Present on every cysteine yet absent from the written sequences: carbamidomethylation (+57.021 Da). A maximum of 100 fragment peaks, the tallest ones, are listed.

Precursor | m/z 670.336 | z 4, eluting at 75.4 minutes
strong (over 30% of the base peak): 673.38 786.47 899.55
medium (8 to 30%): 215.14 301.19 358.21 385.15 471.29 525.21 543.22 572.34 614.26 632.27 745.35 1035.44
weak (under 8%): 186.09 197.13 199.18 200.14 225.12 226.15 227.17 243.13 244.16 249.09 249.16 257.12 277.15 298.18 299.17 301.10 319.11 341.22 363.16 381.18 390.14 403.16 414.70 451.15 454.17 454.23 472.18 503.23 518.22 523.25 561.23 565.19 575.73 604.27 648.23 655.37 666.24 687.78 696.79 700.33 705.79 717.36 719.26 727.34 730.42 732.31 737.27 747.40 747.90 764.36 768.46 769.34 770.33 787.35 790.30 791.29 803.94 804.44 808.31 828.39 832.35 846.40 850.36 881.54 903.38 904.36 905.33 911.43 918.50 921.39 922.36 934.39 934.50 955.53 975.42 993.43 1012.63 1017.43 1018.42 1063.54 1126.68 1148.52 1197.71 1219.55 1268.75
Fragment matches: {"y2": 244.16, "y3": 301.19, "y4": 358.21, "y5": 471.29, "y6": 572.34, "y7": 673.38, "y8": 786.47, "y9": 899.55, "y10": 1012.63, "y11": 1126.68, "y12": 1197.71, "y13": 1268.75, "b2": 243.13, "b3": 403.16, "b5": 561.23, "b6": 632.27, "b7": 745.35, "b8": 846.40, "b9": 993.43, "y2-H2O": 226.15, "y7-H2O": 655.37, "y8-H2O": 768.46, "y9-H2O": 881.54, "b2-H2O": 225.12, "b3-H2O": 385.15, "b4-H2O": 472.18, "b5-H2O": 543.22, "b6-H2O": 614.26, "b7-H2O": 727.34, "b8-H2O": 828.39, "b9-H2O": 975.42, "a2": 215.14, "a6": 604.27, "a7": 717.36, "internal AN": 186.09, "internal LL-CO": 199.18, "internal LL": 227.17, "internal TM(+15.99)": 249.09, "internal AAN": 257.12, "internal ANL": 299.17, "internal CSA-H2O": 301.10, "internal CSA": 319.11, "internal NLL": 341.22, "internal CSAA": 390.14, "internal TM(+15.99)SD": 451.15}
First choice: ELCSAAITM(+15.99)SDNTAANLLLTTIGGPK
Estimated confidence: near certain, 99%
Could also be: -
PTMs: oxidation on M9
Chemical formula: C112H192N30O41S2
Calculated mass: 2677.3303 Da
Explained intensity: 72%
Neutral mass: 2677.315 Da
Order taken from the database: E1-L2, S4-A5, S10-T13, P25-K26

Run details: Peptides were generated by digestion with trypsin. Instrument and fragmentation method: Orbitrap Fusion Lumos, HCD.